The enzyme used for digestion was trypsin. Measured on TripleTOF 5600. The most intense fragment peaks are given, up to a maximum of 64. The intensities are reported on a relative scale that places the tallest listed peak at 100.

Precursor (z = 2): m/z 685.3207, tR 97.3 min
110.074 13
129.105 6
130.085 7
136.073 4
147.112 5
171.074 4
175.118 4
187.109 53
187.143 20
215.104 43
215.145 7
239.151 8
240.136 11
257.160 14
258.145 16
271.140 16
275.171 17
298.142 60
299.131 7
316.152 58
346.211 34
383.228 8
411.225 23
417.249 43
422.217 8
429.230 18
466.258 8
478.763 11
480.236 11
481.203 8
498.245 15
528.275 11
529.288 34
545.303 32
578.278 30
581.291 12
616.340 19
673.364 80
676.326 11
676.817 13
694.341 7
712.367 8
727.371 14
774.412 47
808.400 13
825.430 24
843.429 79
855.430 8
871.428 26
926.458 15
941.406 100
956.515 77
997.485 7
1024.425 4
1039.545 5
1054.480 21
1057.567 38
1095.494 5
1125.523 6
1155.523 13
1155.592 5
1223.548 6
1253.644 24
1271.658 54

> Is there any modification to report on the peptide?
Yep: phosphorylation on S5.

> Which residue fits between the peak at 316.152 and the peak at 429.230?
The spacing comes out at 113.078. That corresponds to leucine or isoleucine (L/I), residue mass 113.084.

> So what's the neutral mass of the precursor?
(m/z − 1.00728) × 2 = 1368.627 Da.

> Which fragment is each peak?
{"130.085": "y1-NH3", "147.112": "y1", "187.109": "a2", "215.104": "b2", "257.160": "y2-H2O", "258.145": "y2-NH3", "271.140": "AQA internal", "275.171": "y2", "298.142": "b3-H2O", "316.152": "b3", "346.211": "y3", "411.225": "b4-H2O", "417.249": "y4", "422.217": "y9-H3PO4++", "429.230": "b4", "478.763": "y10-H3PO4++", "481.203": "VTLS[Phospho] internal", "528.275": "y5-NH3", "529.288": "y11-H3PO4++", "545.303": "y5", "578.278": "y11++", "616.340": "y6", "673.364": "y7", "676.326": "p-H2O++", "676.817": "p-NH3++", "727.371": "b8-H3PO4", "774.412": "y8", "843.429": "y9-H3PO4", "855.430": "b9-H3PO4", "926.458": "b10-H3PO4", "941.406": "y9", "956.515": "y10-H3PO4", "997.485": "b11-H3PO4", "1024.425": "b10", "1054.480": "y10", "1057.567": "y11-H3PO4", "1155.523": "y11", "1223.548": "b12"}

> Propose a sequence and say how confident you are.
DVTLS[Phospho]TGAQAAQK - 0.98

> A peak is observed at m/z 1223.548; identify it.
You are looking at b12 at m/z 1223.548, which corresponds to the first 12 residues (DVTLSTGAQAAQ), charge 1+.

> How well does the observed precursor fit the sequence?
Theoretical m/z 685.3216; mass error -1.3 ppm.